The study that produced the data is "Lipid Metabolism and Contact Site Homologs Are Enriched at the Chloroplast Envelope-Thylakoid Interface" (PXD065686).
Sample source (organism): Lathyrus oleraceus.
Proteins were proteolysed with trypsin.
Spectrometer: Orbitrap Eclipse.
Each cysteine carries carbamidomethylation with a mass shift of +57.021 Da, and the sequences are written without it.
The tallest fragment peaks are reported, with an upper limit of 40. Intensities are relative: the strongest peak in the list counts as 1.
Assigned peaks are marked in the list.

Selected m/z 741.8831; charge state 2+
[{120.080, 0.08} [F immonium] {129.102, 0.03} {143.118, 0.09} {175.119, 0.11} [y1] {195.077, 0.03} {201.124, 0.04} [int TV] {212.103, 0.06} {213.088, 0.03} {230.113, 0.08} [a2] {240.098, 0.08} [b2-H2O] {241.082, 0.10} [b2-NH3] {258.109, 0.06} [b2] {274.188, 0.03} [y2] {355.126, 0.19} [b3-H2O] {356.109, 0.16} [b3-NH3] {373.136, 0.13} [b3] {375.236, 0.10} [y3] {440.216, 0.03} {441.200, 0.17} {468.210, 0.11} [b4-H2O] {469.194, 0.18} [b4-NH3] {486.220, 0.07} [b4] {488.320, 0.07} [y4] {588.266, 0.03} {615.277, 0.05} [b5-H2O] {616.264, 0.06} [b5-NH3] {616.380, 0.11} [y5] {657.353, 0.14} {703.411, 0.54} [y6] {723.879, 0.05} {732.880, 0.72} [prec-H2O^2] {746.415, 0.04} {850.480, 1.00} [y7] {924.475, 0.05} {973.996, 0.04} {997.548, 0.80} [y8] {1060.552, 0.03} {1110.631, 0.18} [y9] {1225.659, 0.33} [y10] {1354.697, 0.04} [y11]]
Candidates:
1) QEDLFFSQLTVR	very strong, 99%
Chemical formula: C67H103N17O21; Precursor mass error: +0.1 ppm; Intensity explained: 87%; Protein: ABC transporter G member 7 (KIW84_065945, A0A9D5A819); Location: 248-259; Protein's organism: Pisum sativum